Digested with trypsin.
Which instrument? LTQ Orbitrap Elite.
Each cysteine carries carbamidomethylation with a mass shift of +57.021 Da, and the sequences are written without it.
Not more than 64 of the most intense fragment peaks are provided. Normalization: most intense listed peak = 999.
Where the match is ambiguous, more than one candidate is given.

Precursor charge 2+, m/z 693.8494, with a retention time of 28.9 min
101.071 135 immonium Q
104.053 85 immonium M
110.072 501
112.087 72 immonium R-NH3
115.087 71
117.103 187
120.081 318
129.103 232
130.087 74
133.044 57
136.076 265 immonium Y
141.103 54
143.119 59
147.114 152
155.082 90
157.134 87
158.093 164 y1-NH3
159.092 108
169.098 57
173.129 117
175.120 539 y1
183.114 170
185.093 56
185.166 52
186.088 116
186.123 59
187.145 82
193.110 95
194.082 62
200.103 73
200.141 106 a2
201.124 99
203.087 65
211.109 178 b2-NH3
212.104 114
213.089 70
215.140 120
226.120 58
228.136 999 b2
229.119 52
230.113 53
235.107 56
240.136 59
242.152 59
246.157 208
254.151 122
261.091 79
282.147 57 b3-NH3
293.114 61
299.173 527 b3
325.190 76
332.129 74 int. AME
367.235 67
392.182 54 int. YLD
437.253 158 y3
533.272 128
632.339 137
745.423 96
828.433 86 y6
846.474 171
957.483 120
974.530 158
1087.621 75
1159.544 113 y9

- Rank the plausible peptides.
  VQAMEYLDYVR, probability 0.99

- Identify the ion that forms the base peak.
  m/z 228.136 is b2: the first 2 residues (VQ), charge 1+.

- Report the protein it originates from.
  Sulfotransferase 1A1 (CSKR_104813, A0A419PXR2, Clonorchis sinensis), residues 118 to 128 (shared; other genes: 1).